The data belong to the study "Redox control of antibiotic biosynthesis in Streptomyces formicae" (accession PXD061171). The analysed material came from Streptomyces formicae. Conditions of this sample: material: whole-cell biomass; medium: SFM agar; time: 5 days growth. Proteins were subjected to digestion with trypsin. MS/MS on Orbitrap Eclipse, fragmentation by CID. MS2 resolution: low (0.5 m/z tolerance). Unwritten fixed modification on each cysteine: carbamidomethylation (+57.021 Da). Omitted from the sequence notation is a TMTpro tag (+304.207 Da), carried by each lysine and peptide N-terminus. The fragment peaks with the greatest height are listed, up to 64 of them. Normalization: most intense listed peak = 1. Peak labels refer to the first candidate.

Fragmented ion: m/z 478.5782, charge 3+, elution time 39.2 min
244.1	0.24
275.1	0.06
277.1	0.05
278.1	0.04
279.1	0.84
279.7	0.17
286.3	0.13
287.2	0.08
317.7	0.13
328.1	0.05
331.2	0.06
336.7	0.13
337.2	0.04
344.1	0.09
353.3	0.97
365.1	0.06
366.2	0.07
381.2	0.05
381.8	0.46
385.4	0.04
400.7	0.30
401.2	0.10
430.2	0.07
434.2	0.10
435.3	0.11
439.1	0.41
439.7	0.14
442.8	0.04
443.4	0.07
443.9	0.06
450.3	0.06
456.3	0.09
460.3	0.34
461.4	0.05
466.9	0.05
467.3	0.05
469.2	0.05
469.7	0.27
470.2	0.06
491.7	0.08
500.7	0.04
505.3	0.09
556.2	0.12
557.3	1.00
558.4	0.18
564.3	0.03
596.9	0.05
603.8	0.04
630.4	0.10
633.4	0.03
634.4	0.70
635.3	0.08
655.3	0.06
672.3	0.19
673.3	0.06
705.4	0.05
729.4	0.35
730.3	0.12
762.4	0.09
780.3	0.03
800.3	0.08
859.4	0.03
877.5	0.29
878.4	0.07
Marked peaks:
- 279.1: y_5 2+
- 317.7: b_3 2+
- 331.2: y_3
- 336.7: y_6 2+
- 353.3: b_4 2+
- 365.1: y_7 2+
- 381.8: b_5 2+
- 400.7: y_8 2+
- 434.2: b_1
- 439.1: b_6 2+
- 456.3: y_9-H2O 2+
- 460.3: y_4
- 461.4: y_4 13C
- 500.7: y_10 2+
- 505.3: b_2
- 557.3: y_5
- 558.4: y_5 13C
- 630.4: b_10 2+
- 634.4: b_3
- 635.3: b_3 13C
- 655.3: y_6-NH3
- 672.3: y_6
- 673.3: y_6 13C
- 705.4: b_4
- 729.4: y_7
- 730.3: y_7 13C
- 762.4: b_5
- 859.4: b_6-H2O
- 877.5: b_6
- 878.4: b_6 13C
Best hit: EAEAGDPEGVR (confidence 99%)
Formula: C53[13C]7H97N15[15N]2O23 | Theoretical neutral mass: 1432.7119 Da | Intensity explained: 73% | Bonds covered: 9 of 10 | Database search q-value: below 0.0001 | Organism: Streptomyces formicae | Order not fixed by the main ion series: G9-V10